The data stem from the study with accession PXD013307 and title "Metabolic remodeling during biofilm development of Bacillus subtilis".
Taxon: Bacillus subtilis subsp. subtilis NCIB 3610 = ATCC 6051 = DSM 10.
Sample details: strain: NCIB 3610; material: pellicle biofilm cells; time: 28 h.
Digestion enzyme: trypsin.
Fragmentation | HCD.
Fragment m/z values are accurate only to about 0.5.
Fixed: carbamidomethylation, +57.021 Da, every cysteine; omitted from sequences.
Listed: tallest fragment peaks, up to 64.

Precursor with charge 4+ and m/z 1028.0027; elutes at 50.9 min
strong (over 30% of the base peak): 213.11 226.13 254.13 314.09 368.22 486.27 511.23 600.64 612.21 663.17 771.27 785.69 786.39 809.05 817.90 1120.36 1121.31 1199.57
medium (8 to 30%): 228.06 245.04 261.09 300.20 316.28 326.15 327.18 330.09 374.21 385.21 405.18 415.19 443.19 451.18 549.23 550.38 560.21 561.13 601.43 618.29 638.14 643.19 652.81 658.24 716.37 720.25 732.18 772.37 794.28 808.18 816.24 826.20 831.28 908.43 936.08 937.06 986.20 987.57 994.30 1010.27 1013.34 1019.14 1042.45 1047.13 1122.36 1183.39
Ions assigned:
  511.23 y5
  771.27 y7
  908.43 y8
  1120.36 y10
  618.29 y11^2
  986.20 y18^2
  1042.45 y19^2
  817.90 y23^3
  254.13 b3
  385.21 b4
  794.28 b14^2
  1013.34 b19^2
  226.13 a3
  785.69 y22^3 or y14^2
  1121.31 y10 iso1
Best hit: GPVMDTWM(+15.99)IKPDISAPGVNIVSTIPTHDPDHPYGYGSK
Reliability: 60%
Other possibilities: GPVM(+15.99)DTWMIKPDISAPGVNIVSTIPTHDPDHPYGYGSK - 25%
Protein: Minor extracellular protease Vpr (vpr, P29141); Position in protein: 493-530; Neutral mass: 4107.982 Da